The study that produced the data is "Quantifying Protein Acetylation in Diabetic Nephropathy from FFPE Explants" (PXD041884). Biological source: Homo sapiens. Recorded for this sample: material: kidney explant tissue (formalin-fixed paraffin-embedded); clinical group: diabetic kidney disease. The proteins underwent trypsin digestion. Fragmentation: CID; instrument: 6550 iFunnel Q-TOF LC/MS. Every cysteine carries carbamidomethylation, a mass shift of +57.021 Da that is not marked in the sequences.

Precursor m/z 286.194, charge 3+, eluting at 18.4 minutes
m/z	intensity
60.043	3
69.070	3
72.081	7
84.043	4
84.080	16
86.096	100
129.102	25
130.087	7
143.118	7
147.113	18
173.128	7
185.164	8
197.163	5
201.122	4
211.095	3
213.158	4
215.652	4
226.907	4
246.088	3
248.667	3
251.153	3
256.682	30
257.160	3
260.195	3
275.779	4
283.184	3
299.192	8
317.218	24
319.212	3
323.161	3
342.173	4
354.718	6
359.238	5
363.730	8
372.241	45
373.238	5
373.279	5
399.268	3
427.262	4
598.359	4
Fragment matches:
- 147.113: y1 +K
- 260.195: y2 +L
- 317.218: y3 +G
- 215.652: y4 2+ +L
- 372.241: y7 2+ +KQG
- 427.262: b4
- 299.192: b6 2+ +LG
- 129.102: y1-H2O
- 130.087: y1-NH3
- 598.359: y6-NH3
- 363.730: y7-NH3 2+
- 399.268: a4
- 257.160: int(KQ)
- 84.043: imm. Q-NH3
- 84.080: imm. K-NH3
- 86.096: imm. L/I
Best candidate: IKQGLGLK, probability 0.95
PTMs: none | Calculated monoisotopic mass: 855.5542 Da | Share of listed intensity explained: 67% | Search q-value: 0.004 | Organism: Homo sapiens